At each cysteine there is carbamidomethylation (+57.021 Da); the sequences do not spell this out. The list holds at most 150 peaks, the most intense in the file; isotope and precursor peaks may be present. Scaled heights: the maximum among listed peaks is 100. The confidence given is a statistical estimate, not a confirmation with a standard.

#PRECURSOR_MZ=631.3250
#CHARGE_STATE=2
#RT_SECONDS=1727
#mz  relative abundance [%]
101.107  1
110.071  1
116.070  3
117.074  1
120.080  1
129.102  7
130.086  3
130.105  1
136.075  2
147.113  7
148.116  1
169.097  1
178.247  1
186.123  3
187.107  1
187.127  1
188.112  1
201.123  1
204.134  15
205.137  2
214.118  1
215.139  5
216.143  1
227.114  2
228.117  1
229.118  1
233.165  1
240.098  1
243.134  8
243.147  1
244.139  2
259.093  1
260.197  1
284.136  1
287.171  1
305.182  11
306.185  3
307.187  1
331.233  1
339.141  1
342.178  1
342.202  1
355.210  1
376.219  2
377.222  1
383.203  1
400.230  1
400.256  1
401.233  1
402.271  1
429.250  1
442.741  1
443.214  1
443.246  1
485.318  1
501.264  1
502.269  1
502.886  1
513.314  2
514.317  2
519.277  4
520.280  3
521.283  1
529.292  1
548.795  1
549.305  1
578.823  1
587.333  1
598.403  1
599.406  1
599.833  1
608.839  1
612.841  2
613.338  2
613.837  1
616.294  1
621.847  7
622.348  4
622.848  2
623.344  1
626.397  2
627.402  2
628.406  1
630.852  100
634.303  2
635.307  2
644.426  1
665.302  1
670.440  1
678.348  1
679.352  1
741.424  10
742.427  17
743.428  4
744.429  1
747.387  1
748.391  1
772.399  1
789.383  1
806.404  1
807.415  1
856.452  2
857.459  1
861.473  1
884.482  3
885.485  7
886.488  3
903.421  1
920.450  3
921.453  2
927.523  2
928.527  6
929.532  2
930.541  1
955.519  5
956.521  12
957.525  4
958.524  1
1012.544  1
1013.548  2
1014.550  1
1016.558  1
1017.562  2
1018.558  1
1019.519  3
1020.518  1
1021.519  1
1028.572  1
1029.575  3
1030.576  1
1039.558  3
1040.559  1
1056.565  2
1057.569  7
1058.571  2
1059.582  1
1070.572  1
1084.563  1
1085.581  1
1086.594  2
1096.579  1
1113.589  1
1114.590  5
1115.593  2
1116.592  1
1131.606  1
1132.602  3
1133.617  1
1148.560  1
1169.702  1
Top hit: IEVNQEM[Oxidation]AALK, 0.99
Monoisotopic mass: 1260.6384 Da
Intensity explained: 16%
From protein: Ribosomal RNA small subunit methyltransferase H (rsmH, A0A2G9IGQ6)
Organism: Prevotella intermedia
Order not shown by the fragments: none
Identified fragments: 101.107: imm K, 129.102: y1-H2O, 130.086: y1-NH3, 130.105: y1-H2O 13C, 147.113: y1, 148.116: y1 13C, 215.139: a2, 216.143: a2 13C, 243.134: b2, 244.139: b2 13C, 260.197: y2, 331.233: y3, 342.202: b3, 402.271: y4, 549.305: y5, 678.348: y6, 679.352: y6 13C, 789.383: y7-NH3, 806.404: y7, 807.415: y7 13C, 856.452: y8-CH4SO, 857.459: y8-CH4SO 13C, 903.421: y8-NH3, 920.450: y8, 921.453: y8 13C, 955.519: y9-CH4SO, 1019.519: y9, 1020.518: y9 13C, 1021.519: y9 13C2, 1084.563: y10-CH4SO, 1148.560: y10

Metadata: The sample material stems from Prevotella intermedia ATCC 25611 = DSM 20706. Peptides were produced with trypsin as the protease. Run on Orbitrap Fusion Lumos.